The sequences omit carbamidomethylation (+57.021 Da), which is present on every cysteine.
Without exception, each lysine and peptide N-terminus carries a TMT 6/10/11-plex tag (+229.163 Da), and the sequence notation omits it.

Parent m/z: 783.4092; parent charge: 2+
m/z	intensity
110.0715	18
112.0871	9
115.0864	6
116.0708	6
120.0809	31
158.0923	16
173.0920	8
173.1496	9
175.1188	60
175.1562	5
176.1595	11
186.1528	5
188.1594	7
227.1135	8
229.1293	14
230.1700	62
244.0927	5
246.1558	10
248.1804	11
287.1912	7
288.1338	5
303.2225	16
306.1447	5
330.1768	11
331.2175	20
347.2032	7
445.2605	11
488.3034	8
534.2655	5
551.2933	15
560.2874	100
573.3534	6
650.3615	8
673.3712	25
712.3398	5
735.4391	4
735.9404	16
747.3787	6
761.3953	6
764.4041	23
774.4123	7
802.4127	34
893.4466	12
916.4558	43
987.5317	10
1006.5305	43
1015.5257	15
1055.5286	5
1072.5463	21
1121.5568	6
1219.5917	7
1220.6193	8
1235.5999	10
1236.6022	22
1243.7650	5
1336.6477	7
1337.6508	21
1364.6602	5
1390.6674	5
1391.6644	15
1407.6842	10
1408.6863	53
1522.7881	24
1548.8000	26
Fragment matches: [(175.1188, "y1 +R"), (246.1558, "y2 +A"), (347.2032, "y3 +T"), (551.2933, "y5 +GF"), (650.3615, "y6 +V"), (764.4041, "y7 +N"), (893.4466, "y8 +E"), (1006.5305, "y9 +I"), (1121.5568, "y10 +D"), (1235.5999, "y11 +N"), (331.2175, "b1 +T"), (445.2605, "b2 +N"), (560.2874, "b3 +D"), (673.3712, "b4 +I"), (802.4127, "b5 +E"), (916.4558, "b6 +N"), (1015.5257, "b7 +V"), (1072.5463, "b8 +G"), (158.0923, "y1-NH3"), (229.1293, "y2-NH3"), (330.1768, "y3-NH3"), (534.2655, "y5-NH3"), (747.3787, "y7-NH3"), (1055.5286, "b8-NH3"), (303.2225, "a1"), (987.5317, "a7"), (173.0920, "internal-TA"), (244.0927, "internal-EN"), (288.1338, "internal-GFT-H2O"), (306.1447, "internal-GFT"), (112.0871, "imm R-NH3"), (120.0809, "imm F"), (230.1700, "cleaved tag")]
Likeliest peptide: TNDIENVGFTAR
Estimated confidence: 99%
Formula: C64[13C]4H109N18[15N]O23; Calculated mass: 1564.8048 Da; Precursor mass error: -0.6 ppm; Intensity explained: 65%; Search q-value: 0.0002; Taxon: Staphylococcus aureus

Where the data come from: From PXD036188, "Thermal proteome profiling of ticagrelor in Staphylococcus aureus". This sample is of Staphylococcus aureus origin. Two-dimensional thermal proteome profiling (temperature and ticagrelor concentration) was used to find proteins whose stability or abundance changes when Staphylococcus aureus lysate or live cells are exposed to the antiplatelet drug ticagrelor. This was part of a study of drug combinations in Gram-positive bacteria, where ticagrelor synergised with cationic antibiotics. Experimental condition: tmt mix: ticagrelor doses and temperatures (2D thermal proteome profiling). Digestion of the proteins employed trypsin. The instrument used was Q Exactive.